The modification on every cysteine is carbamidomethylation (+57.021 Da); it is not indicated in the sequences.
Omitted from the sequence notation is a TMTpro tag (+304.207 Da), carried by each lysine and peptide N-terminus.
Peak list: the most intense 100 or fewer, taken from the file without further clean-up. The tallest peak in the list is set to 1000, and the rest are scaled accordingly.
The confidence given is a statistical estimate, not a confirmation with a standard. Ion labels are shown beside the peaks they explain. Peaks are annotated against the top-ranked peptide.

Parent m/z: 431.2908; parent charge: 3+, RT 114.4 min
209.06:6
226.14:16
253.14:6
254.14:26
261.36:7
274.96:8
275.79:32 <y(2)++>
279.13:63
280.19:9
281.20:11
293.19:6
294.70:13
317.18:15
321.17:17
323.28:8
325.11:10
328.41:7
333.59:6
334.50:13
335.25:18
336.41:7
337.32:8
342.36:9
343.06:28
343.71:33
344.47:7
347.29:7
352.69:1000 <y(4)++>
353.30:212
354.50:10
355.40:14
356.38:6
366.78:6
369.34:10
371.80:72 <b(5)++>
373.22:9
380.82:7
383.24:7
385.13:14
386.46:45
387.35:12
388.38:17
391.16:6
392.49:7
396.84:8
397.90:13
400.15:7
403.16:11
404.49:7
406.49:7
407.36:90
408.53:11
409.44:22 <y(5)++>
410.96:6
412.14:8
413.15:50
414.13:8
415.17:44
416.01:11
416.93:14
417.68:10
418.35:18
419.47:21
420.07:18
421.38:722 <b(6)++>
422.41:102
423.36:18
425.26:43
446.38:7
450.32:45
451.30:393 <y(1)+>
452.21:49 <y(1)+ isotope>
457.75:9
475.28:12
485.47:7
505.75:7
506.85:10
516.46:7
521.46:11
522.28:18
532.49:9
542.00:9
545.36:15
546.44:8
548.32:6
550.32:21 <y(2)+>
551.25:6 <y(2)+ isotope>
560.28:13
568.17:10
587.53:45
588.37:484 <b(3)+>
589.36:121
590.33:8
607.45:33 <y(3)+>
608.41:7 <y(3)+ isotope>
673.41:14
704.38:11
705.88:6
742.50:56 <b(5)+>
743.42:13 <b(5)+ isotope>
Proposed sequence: IGIPGVK [firm, 99%]
Chemical formula: C48[13C]14H108N10[15N]4O14
Theoretical neutral mass: 1290.8521 Da
Share of listed intensity explained: 63%
Bond coverage: 5 of 6
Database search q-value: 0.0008
Source protein: Neuroblast differentiation-associated protein AHNAK (AHNAK, Q09666)
Residues: 5241-5247
Species: Homo sapiens
Precursor neutral mass: 1290.851 Da
Stretches of unproven order: I1-G2

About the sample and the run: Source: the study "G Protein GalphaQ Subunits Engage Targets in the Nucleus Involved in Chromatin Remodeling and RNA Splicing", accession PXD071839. organism=Homo sapiens. Sample details: strain: HEK293A; material: cells; extract: streptavidin pulldown of biotinylated proteins; multiplexed conditions: Galphaq(Q209L)-TurboID, Galphaq(wild type)-TurboID, TurboID-CaaX control. The digestion used trypsin. Instrument and fragmentation method: Orbitrap Fusion, CID. Low-resolution MS/MS; allow 0.5 m/z on fragment masses.